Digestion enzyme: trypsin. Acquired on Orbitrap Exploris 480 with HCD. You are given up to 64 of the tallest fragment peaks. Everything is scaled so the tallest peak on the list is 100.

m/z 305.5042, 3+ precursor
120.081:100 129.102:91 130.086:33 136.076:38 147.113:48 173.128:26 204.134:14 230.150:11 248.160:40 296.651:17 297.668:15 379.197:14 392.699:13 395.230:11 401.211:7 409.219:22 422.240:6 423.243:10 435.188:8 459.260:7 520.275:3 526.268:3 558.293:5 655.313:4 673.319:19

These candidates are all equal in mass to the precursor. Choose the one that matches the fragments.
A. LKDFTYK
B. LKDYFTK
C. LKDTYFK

B
b and y ions with a match: 4 for A, 7 for B and 4 for C.

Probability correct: 99%
Ion assignments: 120.081 = imm(F), 129.102 = y1-H2O, 130.086 = y1-NH3, 136.076 = imm(Y), 147.113 = y1, 230.150 = y2-H2O, 248.160 = y2, 392.699 = y6-NH3 2+, 395.230 = y3, 401.211 = y6 2+, 520.275 = b4, 558.293 = y4, 655.313 = y5-H2O, 673.319 = y5